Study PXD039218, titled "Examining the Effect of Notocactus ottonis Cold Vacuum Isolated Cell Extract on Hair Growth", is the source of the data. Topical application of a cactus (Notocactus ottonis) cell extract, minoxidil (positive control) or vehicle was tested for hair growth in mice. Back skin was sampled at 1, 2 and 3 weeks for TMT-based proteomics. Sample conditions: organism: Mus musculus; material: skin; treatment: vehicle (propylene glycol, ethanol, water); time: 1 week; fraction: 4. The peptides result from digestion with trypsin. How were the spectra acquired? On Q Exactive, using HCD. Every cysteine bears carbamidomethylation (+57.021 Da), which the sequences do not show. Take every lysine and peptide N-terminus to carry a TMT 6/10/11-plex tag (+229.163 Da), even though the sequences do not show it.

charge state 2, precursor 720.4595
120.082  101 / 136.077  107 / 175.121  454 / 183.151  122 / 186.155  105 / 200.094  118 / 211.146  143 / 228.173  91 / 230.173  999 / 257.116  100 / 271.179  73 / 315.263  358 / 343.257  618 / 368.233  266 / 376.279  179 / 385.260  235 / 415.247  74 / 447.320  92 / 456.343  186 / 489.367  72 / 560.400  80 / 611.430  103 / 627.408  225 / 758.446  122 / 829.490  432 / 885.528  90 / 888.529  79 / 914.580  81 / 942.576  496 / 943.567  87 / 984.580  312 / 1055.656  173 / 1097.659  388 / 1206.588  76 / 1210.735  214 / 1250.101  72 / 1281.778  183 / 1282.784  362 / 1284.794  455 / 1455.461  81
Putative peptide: LIGNMALLPLR - 0.99
Modified residues: only the fixed ones; Molecular formula: C63[13C]4H119N16[15N]O15S; Backbone bonds with an ion: 8 of 10
Ion assignments:
120.082  101 ? / 136.077  107 ? / 175.121  454 y1 / 183.151  122 int. LP-CO / 186.155  105 ? / 200.094  118 ? / 211.146  143 int. LP / 228.173  91 ? / 230.173  999 tag ion / 257.116  100 ? / 271.179  73 y2-NH3 / 315.263  358 a1 / 343.257  618 b1 / 368.233  266 y3-NH3 / 376.279  179 ? / 385.260  235 y3 / 415.247  74 ? / 447.320  92 ? / 456.343  186 b2 / 489.367  72 ? / 560.400  80 ? / 611.430  103 y5 / 627.408  225 b4 / 758.446  122 b5 / 829.490  432 b6 / 885.528  90 ? / 888.529  79 ? / 914.580  81 a7 / 942.576  496 b7 / 943.567  87 ? / 984.580  312 y9 / 1055.656  173 b8 / 1097.659  388 y10 / 1206.588  76 ? / 1210.735  214 ? / 1250.101  72 ? / 1281.778  183 ? / 1282.784  362 ? / 1284.794  455 ? / 1455.461  81 ?